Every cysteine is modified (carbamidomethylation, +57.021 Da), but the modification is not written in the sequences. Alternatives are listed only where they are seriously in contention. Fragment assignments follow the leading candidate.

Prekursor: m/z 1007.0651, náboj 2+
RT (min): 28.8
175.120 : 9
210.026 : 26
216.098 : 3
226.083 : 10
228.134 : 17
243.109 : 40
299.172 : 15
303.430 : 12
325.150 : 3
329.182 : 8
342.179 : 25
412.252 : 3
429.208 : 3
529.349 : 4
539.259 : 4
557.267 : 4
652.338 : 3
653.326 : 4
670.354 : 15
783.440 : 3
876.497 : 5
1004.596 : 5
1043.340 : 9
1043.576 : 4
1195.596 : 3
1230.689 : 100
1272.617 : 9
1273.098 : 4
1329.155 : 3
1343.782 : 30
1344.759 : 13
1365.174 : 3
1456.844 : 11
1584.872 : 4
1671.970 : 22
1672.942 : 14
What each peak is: y1 (175.120) | internal SQ (216.098) | b2-NH3 (226.083) | internal QV (228.134) | b2 (243.109) | b3-NH3 (325.150) | internal SQL (329.182) | b3 (342.179) | b4 (429.208) | y4 (529.349) | b5-H2O (539.259) | b5 (557.267) | b6-H2O (652.338) | b6-NH3 (653.326) | b6 (670.354) | b7 (783.440) | y7 (876.497) | y8 (1004.596) | y10 (1230.689) | y11 (1343.782) | y12 (1456.844) | y14 (1671.970)
Putative peptide: NQVSQLLPEKFAEQLIR
How sure: 0.99
PTMs: none; Formula: C90H149N25O27; Share of listed intensity explained: 73%; Bonds covered: 10 of 16; Organism: Homo sapiens; Observed mass: 2012.116 Da

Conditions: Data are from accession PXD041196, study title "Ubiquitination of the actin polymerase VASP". The sample material stems from Homo sapiens. The study maps ubiquitination sites on the actin polymerase VASP. Myc-tagged human VASP was expressed in HEK293 cells treated with the proteasome inhibitor MG-132, immunoprecipitated, gel-purified and digested with ArgC or trypsin to identify ubiquitinated lysines. Enzymatic digestion was performed using trypsin. MS2 spectra: HCD, acquired on Q Exactive HF.